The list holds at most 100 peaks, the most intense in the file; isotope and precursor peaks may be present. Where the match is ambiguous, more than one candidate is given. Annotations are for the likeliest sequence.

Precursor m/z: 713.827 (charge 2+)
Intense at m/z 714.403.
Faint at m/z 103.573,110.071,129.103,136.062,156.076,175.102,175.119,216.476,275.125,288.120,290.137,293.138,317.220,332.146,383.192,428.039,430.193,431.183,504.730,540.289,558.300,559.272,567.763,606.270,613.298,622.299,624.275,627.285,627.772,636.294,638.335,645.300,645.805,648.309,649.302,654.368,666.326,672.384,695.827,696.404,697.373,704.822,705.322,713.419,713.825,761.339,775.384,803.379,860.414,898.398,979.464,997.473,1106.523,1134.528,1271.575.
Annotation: 156.076 is y1 +H, 293.138 is y2 +H, 430.193 is y3 +H, 624.275 is y5 +GH, 761.339 is y6 +H, 898.398 is y7 +H, 649.302 is y11^2, 288.120 is b3 +EGT, 666.326 is b6 +IQH, 803.379 is b7 +H, 860.414 is b8 +G, 997.473 is b9 +H, 1134.528 is b10 +H, 567.763 is b10^2, 1271.575 is b11 +H, 636.294 is b11^2, 275.125 is y2-H2O, 383.192 is b4-H2O, 648.309 is b6-H2O, 979.464 is b9-H2O, 627.285 is b11-H2O^2, 627.772 is b11-NH3^2, 775.384 is a7, 1106.523 is a10, 704.822 is precursor-H2O^2, 713.825 is precursor^2, 332.146 is HHG internal, 110.071 is H immonium, 705.322 is precursor-H2O^2 13C
Rank 1: EGTIQHHGHHHH
Confidence: 0.99
Formula: C60H83N25O17
Theoretical neutral mass: 1425.6399 Da
Matched intensity: 27%
Cleavages seen: 9 of 11
Protein: Hydrogenase accessory protein HypB (Amuc_1398, B2UKU9)

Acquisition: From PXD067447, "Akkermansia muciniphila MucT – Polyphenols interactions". The biological source of the sample is Akkermansia muciniphila ATCC BAA-835. Recorded for this sample: strain: MucT (ATCC BAA-835); material: cells; medium: basal medium; treatment: vehicle control; time: 21 h. Protein digestion was performed with trypsin. Setup: Orbitrap Exploris 480, HCD.